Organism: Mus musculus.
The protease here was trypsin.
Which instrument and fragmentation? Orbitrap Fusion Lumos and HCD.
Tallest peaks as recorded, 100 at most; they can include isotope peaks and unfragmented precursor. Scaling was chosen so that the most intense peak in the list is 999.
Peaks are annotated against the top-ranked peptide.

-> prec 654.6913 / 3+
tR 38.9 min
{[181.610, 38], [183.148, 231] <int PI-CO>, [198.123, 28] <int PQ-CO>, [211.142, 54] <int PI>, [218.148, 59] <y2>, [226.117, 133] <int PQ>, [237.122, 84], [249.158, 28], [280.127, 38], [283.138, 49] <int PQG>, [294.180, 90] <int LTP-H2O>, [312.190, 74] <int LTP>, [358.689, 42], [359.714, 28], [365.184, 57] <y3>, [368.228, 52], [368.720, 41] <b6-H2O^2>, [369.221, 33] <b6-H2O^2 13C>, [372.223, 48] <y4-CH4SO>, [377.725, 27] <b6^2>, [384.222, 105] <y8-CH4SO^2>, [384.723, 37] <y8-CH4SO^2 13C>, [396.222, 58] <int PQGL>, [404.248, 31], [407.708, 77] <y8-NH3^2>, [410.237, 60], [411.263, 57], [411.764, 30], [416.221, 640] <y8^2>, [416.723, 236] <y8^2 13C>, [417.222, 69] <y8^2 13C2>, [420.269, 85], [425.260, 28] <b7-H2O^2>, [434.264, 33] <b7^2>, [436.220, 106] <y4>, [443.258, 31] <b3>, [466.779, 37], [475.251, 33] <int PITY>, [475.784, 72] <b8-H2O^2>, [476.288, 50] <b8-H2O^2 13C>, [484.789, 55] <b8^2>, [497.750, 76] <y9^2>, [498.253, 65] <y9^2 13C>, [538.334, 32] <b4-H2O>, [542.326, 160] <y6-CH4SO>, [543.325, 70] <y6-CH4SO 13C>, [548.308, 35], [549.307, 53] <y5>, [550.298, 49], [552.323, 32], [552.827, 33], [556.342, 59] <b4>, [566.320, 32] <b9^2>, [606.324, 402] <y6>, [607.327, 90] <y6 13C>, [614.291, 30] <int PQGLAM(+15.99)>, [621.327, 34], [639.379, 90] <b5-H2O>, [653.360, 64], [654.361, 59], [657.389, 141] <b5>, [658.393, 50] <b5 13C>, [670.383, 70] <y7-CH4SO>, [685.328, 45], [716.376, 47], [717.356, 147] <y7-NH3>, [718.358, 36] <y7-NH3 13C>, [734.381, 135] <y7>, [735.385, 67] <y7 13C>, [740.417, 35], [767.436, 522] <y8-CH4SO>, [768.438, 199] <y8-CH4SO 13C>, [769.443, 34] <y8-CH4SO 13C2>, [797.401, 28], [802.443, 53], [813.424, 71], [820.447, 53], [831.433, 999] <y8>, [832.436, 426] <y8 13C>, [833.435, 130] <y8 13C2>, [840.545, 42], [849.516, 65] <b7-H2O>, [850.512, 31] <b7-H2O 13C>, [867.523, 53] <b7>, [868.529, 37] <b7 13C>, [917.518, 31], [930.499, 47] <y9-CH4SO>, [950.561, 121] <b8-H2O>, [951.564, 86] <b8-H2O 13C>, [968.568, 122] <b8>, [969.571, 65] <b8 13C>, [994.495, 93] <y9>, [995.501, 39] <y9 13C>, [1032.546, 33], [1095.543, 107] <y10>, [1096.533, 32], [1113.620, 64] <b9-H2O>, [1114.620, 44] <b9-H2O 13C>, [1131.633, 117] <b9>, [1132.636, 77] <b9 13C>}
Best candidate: EK(+57.02)KLTPITYPQGLAM(+15.99)AK
Match confidence: 0.25
Other candidates: (+57.02)-EKKLTPITYPQGLAM(+15.99)AK (0.25); EKK(+57.02)LTPITYPQGLAM(+15.99)AK (0.20); another sequence or form (0.30)
These differ only in where the modification sits.